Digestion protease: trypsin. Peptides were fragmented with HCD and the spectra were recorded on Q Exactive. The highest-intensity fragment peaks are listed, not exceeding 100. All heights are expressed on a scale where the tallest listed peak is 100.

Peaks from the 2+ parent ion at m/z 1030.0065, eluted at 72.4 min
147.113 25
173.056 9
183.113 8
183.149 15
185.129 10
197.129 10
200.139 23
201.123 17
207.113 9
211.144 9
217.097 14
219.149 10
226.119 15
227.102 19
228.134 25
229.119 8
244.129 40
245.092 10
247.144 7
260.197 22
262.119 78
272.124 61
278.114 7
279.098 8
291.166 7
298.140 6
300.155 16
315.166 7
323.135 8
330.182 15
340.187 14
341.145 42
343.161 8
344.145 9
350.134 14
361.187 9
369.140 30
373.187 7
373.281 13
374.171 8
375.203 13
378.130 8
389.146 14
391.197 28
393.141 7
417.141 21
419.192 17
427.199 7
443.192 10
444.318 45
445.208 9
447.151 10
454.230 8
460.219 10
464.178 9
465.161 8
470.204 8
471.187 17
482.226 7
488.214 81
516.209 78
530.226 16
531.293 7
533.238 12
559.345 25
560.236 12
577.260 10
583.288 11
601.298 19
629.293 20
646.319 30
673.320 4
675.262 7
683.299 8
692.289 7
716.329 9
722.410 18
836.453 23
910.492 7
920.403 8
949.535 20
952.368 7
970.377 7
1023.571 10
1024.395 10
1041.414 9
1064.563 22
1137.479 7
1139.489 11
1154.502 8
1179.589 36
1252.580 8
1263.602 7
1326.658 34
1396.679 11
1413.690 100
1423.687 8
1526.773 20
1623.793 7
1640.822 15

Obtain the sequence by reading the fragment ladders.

The precursor sits at m/z 1030.0065 with charge 2+, so the neutral mass is 2057.998 Da.

Reading the y ions from the C-terminus, with water plus a proton (19.018) as the start:
y1 147.113: +128.095 = K
y2 260.197: +113.084 = L/I
y3 373.281: +113.084 = L/I
y4 444.318: +71.037 = A
y5 559.345: +115.027 = D
y6 722.410: +163.065 = Y
y7 836.453: +114.043 = N
y8 949.535: +113.082 = L/I
y9 1064.563: +115.028 = D
y10 1179.589: +115.026 = D
y11 1326.658: +147.069 = F
y12 1413.690: +87.032 = S
y13 1526.773: +113.083 = L/I
y14 1640.822: +114.049 = N
Interval from the last y ion to the full peptide (MH+): 418.18 = a stretch that the mass alone does not identify

Reading from the N-terminal end, the b series starts at a proton (1.007):
b2 173.056: +172.049 = a gap consistent with D + G
b3 272.124: +99.068 = V
b4 419.192: +147.068 = F
b5 533.238: +114.046 = N
b6 646.319: +113.081 = L/I

Sequence with mass gaps: <172.049>VFNLSFDDLNYDALLK. L is written for L/I.

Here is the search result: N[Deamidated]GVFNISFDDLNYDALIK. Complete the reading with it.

172.049: N[Deamidated]G, 172.048 by calculation
Its calculated mass is 2057.995 Da, and the precursor gives 2057.998.

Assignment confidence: 0.90
Assigned peaks: 147.113 [y(1)] | 173.056 [b(2)] | 183.113 [IS-H2O internal] | 185.129 [AL internal] | 200.139 [NI-CO internal] | 201.123 [IS internal] | 219.149 [VF-CO internal] | 228.134 [NI internal] | 229.119 [DL internal] | 244.129 [a(3)] | 247.144 [VF internal] | 260.197 [y(2)] | 262.119 [FN internal] | 272.124 [b(3)] | 278.114 [NY internal] | 279.098 [YD internal] | 300.155 [DAL internal] | 315.166 [NIS internal] | 343.161 [DLN internal] | 344.145 [DDL internal] | 350.134 [SFD internal] | 361.187 [VFN internal] | 373.281 [y(3)] | 375.203 [FNI internal] | 378.130 [FDD internal] | 391.197 [a(4)] | 393.141 [NYD internal] | 419.192 [b(4)] | 444.318 [y(4)] | 464.178 [NYDA internal] | 465.161 [SFDD internal] | 516.209 [b(5)-NH3] | 533.238 [b(5)] | 559.345 [y(5)] | 629.293 [b(6)-NH3] | 646.319 [b(6)] | 716.329 [b(7)-NH3] | 722.410 [y(6)] | 836.453 [y(7)] | 949.535 [y(8)] | 1064.563 [y(9)] | 1179.589 [y(10)] | 1326.658 [y(11)] | 1413.690 [y(12)] | 1526.773 [y(13)] | 1623.793 [y(14)-NH3] | 1640.822 [y(14)]